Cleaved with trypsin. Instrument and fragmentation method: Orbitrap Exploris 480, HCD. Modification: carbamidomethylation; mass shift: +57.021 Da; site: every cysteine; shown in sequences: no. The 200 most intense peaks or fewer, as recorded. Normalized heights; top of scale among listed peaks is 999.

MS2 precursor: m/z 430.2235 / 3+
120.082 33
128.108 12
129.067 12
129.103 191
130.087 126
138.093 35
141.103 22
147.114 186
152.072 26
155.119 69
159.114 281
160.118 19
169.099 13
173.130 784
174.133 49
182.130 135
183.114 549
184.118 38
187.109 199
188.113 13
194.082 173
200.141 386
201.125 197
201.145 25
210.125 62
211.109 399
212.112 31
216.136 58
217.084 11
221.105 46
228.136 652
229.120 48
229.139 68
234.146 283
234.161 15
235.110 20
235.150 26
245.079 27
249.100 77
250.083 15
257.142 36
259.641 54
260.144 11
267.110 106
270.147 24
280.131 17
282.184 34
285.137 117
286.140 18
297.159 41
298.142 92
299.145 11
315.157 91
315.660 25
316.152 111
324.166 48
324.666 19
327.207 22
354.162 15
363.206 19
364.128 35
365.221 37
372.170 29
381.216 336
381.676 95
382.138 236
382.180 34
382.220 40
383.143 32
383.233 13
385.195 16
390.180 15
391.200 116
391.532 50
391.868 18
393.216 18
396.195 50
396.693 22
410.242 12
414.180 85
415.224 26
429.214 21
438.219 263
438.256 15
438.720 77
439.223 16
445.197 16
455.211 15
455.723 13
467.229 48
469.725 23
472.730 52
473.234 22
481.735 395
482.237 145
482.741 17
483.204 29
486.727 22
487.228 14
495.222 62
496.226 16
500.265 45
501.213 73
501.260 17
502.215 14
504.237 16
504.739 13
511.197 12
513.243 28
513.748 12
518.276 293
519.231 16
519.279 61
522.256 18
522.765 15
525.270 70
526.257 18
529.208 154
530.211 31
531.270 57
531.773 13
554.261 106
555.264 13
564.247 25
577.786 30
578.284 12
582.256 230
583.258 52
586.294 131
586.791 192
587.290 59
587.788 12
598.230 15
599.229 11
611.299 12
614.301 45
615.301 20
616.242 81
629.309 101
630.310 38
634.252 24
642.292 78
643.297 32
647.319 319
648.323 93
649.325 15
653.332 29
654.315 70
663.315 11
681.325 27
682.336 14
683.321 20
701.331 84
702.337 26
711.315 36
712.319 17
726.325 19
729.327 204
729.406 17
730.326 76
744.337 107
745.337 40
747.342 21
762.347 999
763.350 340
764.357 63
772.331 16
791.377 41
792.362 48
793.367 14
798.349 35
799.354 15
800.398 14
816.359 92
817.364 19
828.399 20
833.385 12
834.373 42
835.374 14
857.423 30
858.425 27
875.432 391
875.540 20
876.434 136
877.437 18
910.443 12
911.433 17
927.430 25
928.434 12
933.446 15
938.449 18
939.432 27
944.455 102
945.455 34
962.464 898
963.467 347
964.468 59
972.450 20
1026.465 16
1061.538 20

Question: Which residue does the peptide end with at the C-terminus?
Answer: Lysine, K.

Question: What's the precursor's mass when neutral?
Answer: Taking the proton mass 1.00728 off the m/z and then multiplying by 3 gives 1287.649 Da.

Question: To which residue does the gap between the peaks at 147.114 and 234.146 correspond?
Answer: A gap of 87.032 fits serine (S), residue mass 87.032.

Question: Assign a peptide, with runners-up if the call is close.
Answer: VQVSLDEHFSK (0.99)

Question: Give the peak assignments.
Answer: 762.347 is y6 | 962.464 is y8 | 173.130 is int(SL-CO) | 228.136 is b2 | 183.114 is int(SL-H2O) | 211.109 is b2-NH3 | 481.735 is y8^2+ | 875.432 is y7 | 200.141 is a2 | 963.467 is y8 13C | 763.350 is y6 13C | 381.216 is y3 | 647.319 is y5 | 518.276 is y4 | 234.146 is y2 | 159.114 is int(VS-CO) | 438.219 is y7^2+ | 382.138 is int(DEH) | 187.109 is int(VS) | 201.125 is int(SL) | 586.791 is y10-NH3^2+ | 129.103 is y1-H2O | 147.114 is y1 | 529.208 is int(DEHF) | 482.237 is y8^2+ 13C | 876.434 is y7 13C | 586.294 is y10-H2O^2+ | 130.087 is y1-NH3 | 285.137 is int(HF) | 316.152 is int(SLD) | 744.337 is y6-H2O | 267.110 is int(EH) | 944.455 is y8-H2O | 629.309 is y5-H2O | 381.676 is y6^2+ | 648.323 is y5 13C | 298.142 is int(SLD-H2O) | 315.157 is y5-H2O^2+ | 414.180 is int(EHF) | 438.720 is y7^2+ 13C | 249.100 is int(EH-H2O) | 501.213 is int(EHFS) | 229.139 is b2 13C | 764.357 is y6 13C2 | 495.222 is int(LDEH) | 210.125 is b2-H2O | 519.279 is y4 13C | 587.290 is y10-NH3^2+ 13C | 964.468 is y8 13C2 | 216.136 is y2-H2O | 531.270 is y9^2+ | 259.641 is y4^2+ | 472.730 is y8-H2O^2+ | 174.133 is int(SL-CO) 13C | 229.120 is int(LD) | 324.166 is y5^2+ | 500.265 is y4-H2O | 745.337 is y6-H2O 13C | 184.118 is int(SL-H2O) 13C | 630.310 is y5-H2O 13C | 257.142 is int(HF-CO) | 364.128 is int(DEH-H2O) | 382.180 is y6^2+ 13C | 945.455 is y8-H2O 13C | 120.082 is F immonium | 383.143 is int(DEH) 13C | 530.211 is int(DEHF) 13C | 212.112 is b2-NH3 13C | 857.423 is y7-H2O | 372.170 is int(HFS) | 858.425 is y7-H2O 13C | 245.079 is int(DE) | 415.224 is int(VSLD) | 235.150 is y2 13C | 315.660 is y5-H2O^2+ 13C | 201.145 is a2 13C | 327.207 is b3 | 473.234 is y8-H2O^2+ 13C | 1061.538 is y9 | 235.110 is int(FS) | 363.206 is y3-H2O | 160.118 is int(VS-CO) 13C | 324.666 is y5^2+ 13C | 286.140 is int(HF) 13C | 877.437 is y7 13C2 | 482.741 is y8^2+ 13C2 | 445.197 is int(SLDE) | 439.223 is y7^2+ 13C2 | 496.226 is int(LDEH) 13C | 649.325 is y5 13C2 | 502.215 is int(EHFS) 13C | 531.773 is y9^2+ 13C | 188.113 is int(VS) 13C | 169.099 is int(VS-H2O) | 587.788 is y10-NH3^2+ 13C2 | 217.084 is int(DE-CO) | 260.144 is y4^2+ 13C | 299.145 is int(SLD-H2O) 13C

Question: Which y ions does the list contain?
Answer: y1, y2, y3, y4, y5, y6, y7, y8 and y9.

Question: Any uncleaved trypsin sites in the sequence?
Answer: Missed sites: 0.

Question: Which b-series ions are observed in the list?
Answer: b2 and b3.